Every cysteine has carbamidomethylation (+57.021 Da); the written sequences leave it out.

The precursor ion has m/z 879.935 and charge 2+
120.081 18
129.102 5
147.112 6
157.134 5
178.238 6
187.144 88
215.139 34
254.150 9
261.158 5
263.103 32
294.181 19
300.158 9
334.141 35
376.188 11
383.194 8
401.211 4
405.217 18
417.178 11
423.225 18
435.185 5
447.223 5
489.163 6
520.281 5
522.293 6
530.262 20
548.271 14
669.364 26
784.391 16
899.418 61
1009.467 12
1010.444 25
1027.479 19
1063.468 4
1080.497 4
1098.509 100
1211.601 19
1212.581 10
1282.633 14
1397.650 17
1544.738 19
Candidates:
  TIFDAIAQN[Deamidated]DFVEFK	0.99
Matched intensity: 91% | Backbone bonds with an ion: 13 of 14 | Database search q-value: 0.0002 | Taxon: Trichoplusia ni | Neutral mass: 1757.855 Da
Assignments: y9 1098.51, a2 187.14, y7 899.42, int FDA 334.14, b2 215.14, int FD 263.10, y5 669.36, y8-NH3 1010.44, b5-H2O 530.26, y8 1027.48, y10 1211.60, y13 1544.74, y2 294.18, y3-H2O 405.22, immonium F 120.08, y3 423.23, y12 1397.65, y6 784.39, b5 548.27, y11 1282.63, y8-H2O 1009.47, int IFD 376.19, int DAI 300.16, y1 147.11, y4 522.29, int IFDA 447.22, int IF 261.16, y1-H2O 129.10, a5 520.28, y9-H2O 1080.50

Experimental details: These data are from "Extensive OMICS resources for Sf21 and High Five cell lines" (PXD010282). Organisms in this study: Spodoptera frugiperda and Trichoplusia ni. Experimental condition: strain: High Five; material: cells; extract: tryptic peptides, high pH reversed-phase prefractionated; method: MaxQuant Andromeda peak list, HCD FTMS. Protease used: trypsin. Fragments with a clear isotope pattern were recalculated as singly charged ions.